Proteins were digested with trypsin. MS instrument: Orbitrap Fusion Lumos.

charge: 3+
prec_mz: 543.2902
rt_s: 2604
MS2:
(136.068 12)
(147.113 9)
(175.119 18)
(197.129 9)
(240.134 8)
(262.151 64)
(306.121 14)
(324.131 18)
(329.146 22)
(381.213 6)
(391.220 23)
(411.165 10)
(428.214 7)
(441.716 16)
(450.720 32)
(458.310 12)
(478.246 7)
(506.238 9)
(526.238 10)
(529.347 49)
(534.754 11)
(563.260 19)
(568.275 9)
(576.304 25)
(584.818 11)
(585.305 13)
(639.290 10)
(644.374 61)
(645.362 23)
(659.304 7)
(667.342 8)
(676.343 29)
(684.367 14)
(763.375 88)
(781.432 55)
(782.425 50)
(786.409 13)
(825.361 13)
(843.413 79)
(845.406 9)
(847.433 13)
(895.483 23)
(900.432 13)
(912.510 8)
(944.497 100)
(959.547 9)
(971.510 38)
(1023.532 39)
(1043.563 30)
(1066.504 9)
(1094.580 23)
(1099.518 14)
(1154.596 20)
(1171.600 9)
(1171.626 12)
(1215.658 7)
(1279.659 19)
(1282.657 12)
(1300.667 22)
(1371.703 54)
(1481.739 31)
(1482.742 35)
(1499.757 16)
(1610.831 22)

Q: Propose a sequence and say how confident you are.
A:
- KQAEQVYHDALVAR (99%)

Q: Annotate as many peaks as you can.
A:
y1 175.119
b2-NH3 240.134
internal QAE 329.146
y7++ 391.220
internal AEQV 428.214
y4 458.310
y5 529.347
b5-NH3 568.275
b5 585.305
y6 644.374
b6-NH3 667.342
b6 684.367
y7 781.432
b7 847.433
y8 944.497
y9 1043.563
b9 1099.518
y10-NH3 1154.596
y10 1171.626
y11-H2O 1282.657
y11 1300.667
y12 1371.703
y13-H2O 1481.739
y13-NH3 1482.742
y13 1499.757
Likely also present: GEHSLWDSR, charge 2, m/z 543.75; its peaks: y2 262.151, b3 324.131, b4 411.165, y4 563.260, y5 676.343, y6 763.375, y7 900.432